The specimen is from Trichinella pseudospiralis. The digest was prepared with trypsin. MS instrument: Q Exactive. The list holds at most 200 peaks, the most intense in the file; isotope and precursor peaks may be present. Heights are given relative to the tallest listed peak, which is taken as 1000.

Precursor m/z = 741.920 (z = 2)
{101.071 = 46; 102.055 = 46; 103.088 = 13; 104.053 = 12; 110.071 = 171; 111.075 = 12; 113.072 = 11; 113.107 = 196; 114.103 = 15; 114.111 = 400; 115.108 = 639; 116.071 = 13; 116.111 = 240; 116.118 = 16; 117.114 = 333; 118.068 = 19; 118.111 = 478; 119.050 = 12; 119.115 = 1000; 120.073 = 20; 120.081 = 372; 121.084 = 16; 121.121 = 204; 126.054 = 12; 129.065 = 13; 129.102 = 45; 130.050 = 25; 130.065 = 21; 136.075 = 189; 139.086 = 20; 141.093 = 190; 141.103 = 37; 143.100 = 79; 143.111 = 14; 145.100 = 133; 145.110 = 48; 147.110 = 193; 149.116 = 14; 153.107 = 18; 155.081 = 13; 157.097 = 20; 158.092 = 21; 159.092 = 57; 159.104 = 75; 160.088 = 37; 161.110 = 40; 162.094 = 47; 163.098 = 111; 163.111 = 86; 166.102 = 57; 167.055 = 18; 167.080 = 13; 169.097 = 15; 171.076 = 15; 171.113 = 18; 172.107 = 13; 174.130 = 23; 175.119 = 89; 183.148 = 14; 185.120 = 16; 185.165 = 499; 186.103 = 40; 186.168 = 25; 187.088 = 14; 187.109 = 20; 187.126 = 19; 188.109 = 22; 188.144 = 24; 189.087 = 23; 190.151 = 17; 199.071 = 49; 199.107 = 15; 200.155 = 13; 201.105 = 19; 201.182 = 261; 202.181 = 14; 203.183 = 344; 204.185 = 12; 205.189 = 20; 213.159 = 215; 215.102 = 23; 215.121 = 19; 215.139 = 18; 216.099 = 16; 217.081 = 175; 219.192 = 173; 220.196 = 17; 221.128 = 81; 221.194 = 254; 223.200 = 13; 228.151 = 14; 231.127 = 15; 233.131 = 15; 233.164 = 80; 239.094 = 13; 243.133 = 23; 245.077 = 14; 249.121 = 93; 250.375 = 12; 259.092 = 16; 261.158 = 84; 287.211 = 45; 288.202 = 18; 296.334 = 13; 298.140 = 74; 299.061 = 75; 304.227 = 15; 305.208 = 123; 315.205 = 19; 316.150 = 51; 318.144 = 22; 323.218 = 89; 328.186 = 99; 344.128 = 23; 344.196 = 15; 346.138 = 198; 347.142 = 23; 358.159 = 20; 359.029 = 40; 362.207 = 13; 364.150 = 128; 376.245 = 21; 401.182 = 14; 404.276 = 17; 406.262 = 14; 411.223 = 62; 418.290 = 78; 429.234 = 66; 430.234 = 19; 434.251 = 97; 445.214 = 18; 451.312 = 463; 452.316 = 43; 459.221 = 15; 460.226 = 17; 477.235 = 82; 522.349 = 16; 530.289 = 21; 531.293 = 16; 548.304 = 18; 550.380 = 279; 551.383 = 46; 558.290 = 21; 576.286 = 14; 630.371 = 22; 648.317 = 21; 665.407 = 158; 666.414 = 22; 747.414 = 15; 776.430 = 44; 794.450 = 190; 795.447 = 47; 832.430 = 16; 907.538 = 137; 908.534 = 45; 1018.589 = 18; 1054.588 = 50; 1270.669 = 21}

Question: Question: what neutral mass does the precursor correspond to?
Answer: In daltons, 1481.825, from (m/z − 1.00728) × 2.

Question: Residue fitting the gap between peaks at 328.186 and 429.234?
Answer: Between the peaks lies a gap of 101.048, matching threonine (T), for which the residue mass is 101.048.

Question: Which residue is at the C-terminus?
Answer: That is lysine (K).

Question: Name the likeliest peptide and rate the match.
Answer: LVDTFLEDVK(itraq8) (confidence 0.99)

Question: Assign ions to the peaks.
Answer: 102.055 imm. E; 113.107 tag reporter; 114.103 tag reporter; 114.111 tag reporter; 115.108 tag reporter; 116.111 tag reporter; 116.118 tag reporter; 117.114 tag reporter; 118.111 tag reporter; 119.115 tag reporter; 121.121 tag reporter; 185.165 a2; 186.168 a2 iso1; 213.159 b2; 305.208 cleaved tag; 316.150 int VDT; 328.186 b3; 344.196 int TFL-H2O; 346.138 int DTF-H2O; 347.142 int DTF-H2O iso1; 358.159 int LED; 362.207 int TFL; 364.150 int DTF; 411.223 b4-H2O; 429.234 b4; 430.234 b4 iso1; 451.312 y1; 452.316 y1 iso1; 550.380 y2; 551.383 y2 iso1; 558.290 b5-H2O; 665.407 y3; 666.414 y3 iso1; 776.430 y4-H2O; 794.450 y4; 795.447 y4 iso1; 907.538 y5; 908.534 y5 iso1; 1054.588 y6; 1270.669 y8

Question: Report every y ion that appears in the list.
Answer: y1, y2, y3, y4, y5, y6 and y8.

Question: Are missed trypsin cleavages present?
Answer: No missed cleavages.

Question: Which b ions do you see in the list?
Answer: b2, b3 and b4.

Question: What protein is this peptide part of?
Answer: Alpha-1-antiproteinase (SERPINA1, P34955, Bos taurus), residues 148 to 157.